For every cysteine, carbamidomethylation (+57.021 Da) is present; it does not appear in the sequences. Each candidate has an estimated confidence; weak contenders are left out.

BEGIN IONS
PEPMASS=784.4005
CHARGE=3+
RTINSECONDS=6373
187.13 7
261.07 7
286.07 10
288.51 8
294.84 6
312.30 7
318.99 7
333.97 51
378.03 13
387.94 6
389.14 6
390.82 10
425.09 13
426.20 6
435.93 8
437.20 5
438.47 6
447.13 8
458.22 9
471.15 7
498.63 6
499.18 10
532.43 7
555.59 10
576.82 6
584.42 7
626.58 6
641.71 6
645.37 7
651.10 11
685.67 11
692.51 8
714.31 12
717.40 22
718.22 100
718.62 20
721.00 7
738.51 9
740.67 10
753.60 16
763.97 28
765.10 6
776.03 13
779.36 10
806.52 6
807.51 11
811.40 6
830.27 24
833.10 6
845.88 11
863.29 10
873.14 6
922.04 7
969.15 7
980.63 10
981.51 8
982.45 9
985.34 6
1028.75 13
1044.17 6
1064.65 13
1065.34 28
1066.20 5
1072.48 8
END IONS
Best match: not identified
Precursor neutral mass: 2350.180 Da

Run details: The material is from Mus musculus. Sample conditions: material: oncogene-expressing (E1A, HRas G12V) mouse embryonic fibroblasts; genotype: control shRNA (Renilla); medium: DMEM with 10% FBS. Protein cleavage by trypsin. Instrument = Orbitrap Eclipse; fragmentation = HCD. MS2 resolution: low (0.5 m/z tolerance).